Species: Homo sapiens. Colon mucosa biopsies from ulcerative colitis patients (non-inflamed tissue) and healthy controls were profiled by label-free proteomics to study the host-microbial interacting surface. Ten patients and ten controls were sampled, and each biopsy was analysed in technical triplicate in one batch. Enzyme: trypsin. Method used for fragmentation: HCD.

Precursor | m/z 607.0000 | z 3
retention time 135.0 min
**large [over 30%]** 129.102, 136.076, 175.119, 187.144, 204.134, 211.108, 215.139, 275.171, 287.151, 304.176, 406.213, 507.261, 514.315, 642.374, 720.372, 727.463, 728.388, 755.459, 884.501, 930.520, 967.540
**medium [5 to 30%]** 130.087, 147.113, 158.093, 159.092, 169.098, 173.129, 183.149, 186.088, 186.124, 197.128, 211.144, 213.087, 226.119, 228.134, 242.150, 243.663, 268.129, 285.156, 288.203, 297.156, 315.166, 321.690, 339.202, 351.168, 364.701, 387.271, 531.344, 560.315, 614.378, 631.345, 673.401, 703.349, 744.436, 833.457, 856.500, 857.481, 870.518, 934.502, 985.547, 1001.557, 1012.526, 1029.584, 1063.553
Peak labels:
mz,ion
147.113,y1
204.134,y2
275.171,y3
406.213,y4
507.261,y5
720.372,y7
833.457,y8
934.502,y9
1063.553,y10
304.176,b2
514.315,b4
642.374,b5
321.690,b5²⁺
755.459,b6
884.501,b7
985.547,b8
129.102,y1-H2O
130.087,y1-NH3
186.124,y2-H2O
703.349,y7-NH3
287.151,b2-NH3
967.540,b8-H2O
614.378,a5
727.463,a6
856.500,a7
183.149,internal-PL-CO
187.144,internal-TI-CO
197.128,internal-TI-H2O
211.144,internal-PL
215.139,internal-TI
228.134,internal-IN
242.150,internal-LQ
297.156,internal-NVT-H2O
315.166,internal-NVT
339.202,internal-PLQ
Putative peptide: FRPLQLETINVTMAGK isolated at M+1
Confidence in the match: probable, 90%
PTMs: none; Molecular formula: C81H136N22O23S; Calculated mass: 1816.9869 Da; From protein: ATP-dependent DNA helicase Q1 (RECQL, P46063); Taxon: Homo sapiens